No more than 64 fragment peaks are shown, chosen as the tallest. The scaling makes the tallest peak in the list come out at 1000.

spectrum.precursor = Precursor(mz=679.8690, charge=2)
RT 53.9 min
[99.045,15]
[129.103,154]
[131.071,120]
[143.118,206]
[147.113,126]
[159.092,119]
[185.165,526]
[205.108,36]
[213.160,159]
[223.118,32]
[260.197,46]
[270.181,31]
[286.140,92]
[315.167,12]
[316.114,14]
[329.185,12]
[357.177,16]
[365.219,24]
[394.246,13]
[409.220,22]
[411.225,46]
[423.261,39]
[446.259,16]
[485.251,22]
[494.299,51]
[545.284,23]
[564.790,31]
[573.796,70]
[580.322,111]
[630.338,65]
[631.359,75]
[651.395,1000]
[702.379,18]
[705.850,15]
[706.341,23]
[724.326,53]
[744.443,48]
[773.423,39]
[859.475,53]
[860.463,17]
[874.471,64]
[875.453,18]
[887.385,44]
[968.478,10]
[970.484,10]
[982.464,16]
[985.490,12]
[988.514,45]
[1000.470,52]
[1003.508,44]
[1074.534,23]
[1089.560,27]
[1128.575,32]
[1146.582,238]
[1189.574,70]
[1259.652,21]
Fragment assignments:
- y1, 147.113
- y2, 260.197
- y3, 423.261
- y4, 494.299
- y5, 631.359
- y6, 744.443
- y7, 859.475
- y8, 988.514
- y9, 1089.560
- y9(2+), 545.284
- y10, 1146.582
- y10(2+), 573.796
- y11(2+), 630.338
- b2, 213.160
- b3, 270.181
- y1-18, 129.103
- y10-18, 1128.575
- y10-18(2+), 564.790
- a2, 185.165
- int. LHAY, 485.251
Suggested sequence: VLGTEDLHAYLK
Estimated confidence: 99%
Modified residues: none | Chemical formula: C62H99N15O19 | Calculated monoisotopic mass: 1357.7242 Da | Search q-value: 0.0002 | Protein match: non-specific serine/threonine protein kinase (PF3D7_1108400, Q8IIR9)

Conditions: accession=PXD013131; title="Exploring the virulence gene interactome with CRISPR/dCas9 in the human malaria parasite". Organism of origin: Plasmodium falciparum 3D7. Conditions of this sample: strain: 3D7. The sample was digested using trypsin. Data were collected with HCD fragmentation on Q Exactive HF-X.